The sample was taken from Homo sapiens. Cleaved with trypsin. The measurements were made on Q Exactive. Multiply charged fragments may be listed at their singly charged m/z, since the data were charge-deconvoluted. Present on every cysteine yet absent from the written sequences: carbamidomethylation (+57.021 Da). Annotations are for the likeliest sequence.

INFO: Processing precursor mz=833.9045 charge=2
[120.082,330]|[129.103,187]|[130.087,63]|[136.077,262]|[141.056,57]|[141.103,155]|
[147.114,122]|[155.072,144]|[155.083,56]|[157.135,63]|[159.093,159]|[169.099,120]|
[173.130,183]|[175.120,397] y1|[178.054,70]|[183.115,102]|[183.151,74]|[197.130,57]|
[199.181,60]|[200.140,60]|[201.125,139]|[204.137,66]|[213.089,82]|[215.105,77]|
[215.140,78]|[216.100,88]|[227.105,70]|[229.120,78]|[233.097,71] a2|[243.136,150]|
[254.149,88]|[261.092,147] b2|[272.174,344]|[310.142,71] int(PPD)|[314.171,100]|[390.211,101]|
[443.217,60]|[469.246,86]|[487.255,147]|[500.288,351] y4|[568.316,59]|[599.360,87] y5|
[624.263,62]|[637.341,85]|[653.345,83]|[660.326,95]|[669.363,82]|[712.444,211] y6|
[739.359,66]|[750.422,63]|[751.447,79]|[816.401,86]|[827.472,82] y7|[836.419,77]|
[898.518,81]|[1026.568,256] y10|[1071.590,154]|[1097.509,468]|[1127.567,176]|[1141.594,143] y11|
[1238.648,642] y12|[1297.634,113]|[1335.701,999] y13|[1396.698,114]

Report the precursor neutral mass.
Applying (m/z − 1.00728) × 2 yields 1665.794 Da.

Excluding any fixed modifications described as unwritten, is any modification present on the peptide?
Nope.

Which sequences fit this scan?
MEAPPDGAADLVPLDR
How sure: 90%